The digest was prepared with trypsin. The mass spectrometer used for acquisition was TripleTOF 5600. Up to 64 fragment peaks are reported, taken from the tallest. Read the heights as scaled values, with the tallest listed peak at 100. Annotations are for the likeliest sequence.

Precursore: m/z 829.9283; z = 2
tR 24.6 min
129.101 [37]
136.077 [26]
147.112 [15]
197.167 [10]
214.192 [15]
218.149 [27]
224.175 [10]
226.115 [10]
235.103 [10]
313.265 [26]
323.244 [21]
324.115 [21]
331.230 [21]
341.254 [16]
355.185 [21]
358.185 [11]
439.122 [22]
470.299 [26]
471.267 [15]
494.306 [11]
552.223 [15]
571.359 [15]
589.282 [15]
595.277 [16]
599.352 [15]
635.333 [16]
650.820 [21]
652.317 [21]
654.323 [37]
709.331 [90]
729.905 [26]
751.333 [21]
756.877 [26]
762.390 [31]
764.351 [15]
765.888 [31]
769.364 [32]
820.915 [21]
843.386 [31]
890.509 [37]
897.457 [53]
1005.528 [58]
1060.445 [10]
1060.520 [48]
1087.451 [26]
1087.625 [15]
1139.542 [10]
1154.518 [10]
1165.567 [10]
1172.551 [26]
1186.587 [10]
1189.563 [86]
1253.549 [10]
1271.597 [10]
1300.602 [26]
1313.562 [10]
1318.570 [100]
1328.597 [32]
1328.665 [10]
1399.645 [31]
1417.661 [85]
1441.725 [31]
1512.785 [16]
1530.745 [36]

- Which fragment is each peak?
  immonium Y (136.077); y1 (147.112); a2 (214.192); y2 (218.149); b2-18 (224.175); a3 (313.265); b3-18 (323.244); y3 (331.230); b3 (341.254); b4 (470.299); y4 (494.306); y9^2+ (595.277); y5 (654.323); y11^2+ (709.331); y6-18 (751.333); b12^2+ (756.877); b6 (762.390); y12^2+ (765.888); y6 (769.364); parent-18^2+ (820.915); b7 (890.509); y7 (897.457); b8 (1005.528); y8 (1060.520); b9 (1165.567); y9-17 (1172.551); y9 (1189.563); y10-18 (1300.602); b10 (1328.597); y11-18 (1399.645); y11 (1417.661); b11 (1441.725); y12 (1530.745)

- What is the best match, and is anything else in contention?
  #1 KIVEEYKDC[Carbamidomethyl]YLAK, 99%

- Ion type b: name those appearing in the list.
  b3, b4, b6, b7, b8, b9, b10, b11 and b12.

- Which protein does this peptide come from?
  Serotransferrin (A0A8C1Y1W7), residues 247 to 259 (shared; other genes: 5).